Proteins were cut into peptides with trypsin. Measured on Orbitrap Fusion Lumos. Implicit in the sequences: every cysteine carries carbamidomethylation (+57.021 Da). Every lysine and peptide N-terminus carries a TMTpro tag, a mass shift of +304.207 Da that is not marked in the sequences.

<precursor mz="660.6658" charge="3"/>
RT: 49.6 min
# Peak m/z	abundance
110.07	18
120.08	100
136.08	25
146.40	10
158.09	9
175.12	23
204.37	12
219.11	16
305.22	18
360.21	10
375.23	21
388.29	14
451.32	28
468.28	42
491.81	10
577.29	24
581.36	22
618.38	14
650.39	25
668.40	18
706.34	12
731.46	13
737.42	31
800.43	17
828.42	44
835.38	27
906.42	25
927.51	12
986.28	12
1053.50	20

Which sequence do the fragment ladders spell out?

Given a precursor m/z of 660.6658 and a charge of 3+, the neutral mass equals 1978.976 Da.

From the C-terminus, the y series, with water plus one proton (19.018) as its origin:
y1 175.12: +156.10 = R
y3 375.23: +200.11 = possibly L/I + S, or T + V (order not shown)
y5 577.29: +202.06 = possibly A + M, or D + S (order not shown)
y6 706.34: +129.05 = E
y7 835.38: +129.04 = E
y8 906.42: +71.04 = A
y9 1053.50: +147.08 = F
Remainder from the last y ion to MH+: 926.48 = a gap that this step does not resolve

Beginning at a proton (1.007), read the b ions from the N-terminus:
b1 468.28: +467.27 = Y with the terminal +304.21
b2 581.36: +113.08 = L/I
b3 668.40: +87.04 = S
b4 828.42: +160.02 = C(+57.02)

Joining the ladders at b 828.42 and y 1053.50: 99.07 = V

These steps get as far as YLSCVFAEE[202.06][200.11]R, leaving the gaps open. Leu and Ile weigh the same, so both are written L.

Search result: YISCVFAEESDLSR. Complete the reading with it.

202.06: SD, 202.059 by calculation
200.11: LS, 200.116 by calculation
Whole peptide: calculated 1978.963 Da, measured 1978.976.

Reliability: secure
Fragment annotation: [(120.08, "imm. F"), (136.08, "imm. Y"), (158.09, "y1-NH3"), (175.12, "y1"), (219.11, "internal FA"), (305.22, "whole tag"), (375.23, "y3"), (468.28, "b1"), (577.29, "y5"), (581.36, "b2"), (650.39, "b3-H2O"), (668.40, "b3"), (706.34, "y6"), (800.43, "a4"), (828.42, "b4"), (835.38, "y7"), (906.42, "y8"), (1053.50, "y9")]